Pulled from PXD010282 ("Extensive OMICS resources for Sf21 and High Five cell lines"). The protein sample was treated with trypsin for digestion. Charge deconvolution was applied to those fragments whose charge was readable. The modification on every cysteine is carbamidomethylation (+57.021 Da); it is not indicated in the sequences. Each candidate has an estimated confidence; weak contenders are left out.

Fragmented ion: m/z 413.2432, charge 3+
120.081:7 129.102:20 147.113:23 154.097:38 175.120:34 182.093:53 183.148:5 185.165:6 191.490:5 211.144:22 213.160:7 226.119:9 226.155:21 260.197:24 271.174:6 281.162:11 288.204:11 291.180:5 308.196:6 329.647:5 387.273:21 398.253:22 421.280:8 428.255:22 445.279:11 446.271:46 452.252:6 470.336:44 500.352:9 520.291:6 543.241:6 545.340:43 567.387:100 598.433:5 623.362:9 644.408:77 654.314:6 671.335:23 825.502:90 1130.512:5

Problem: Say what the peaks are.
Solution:
129.102	y1-H2O
147.113	y1
226.155	b2
260.197	y2
308.196	PPL internal
421.280	PPLL internal
428.255	b4
470.336	y4
543.241	PTTQD internal
567.387	y5
654.314	b6-NH3
671.335	b6

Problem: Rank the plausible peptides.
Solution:
* KPTTQDPPLLK [high]

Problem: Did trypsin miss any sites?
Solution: There are none.

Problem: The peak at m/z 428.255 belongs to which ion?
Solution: The ion observed at m/z 428.255 is b4. It represents the first 4 residues (KPTT), charge 1+.

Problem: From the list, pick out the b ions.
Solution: b2, b4 and b6.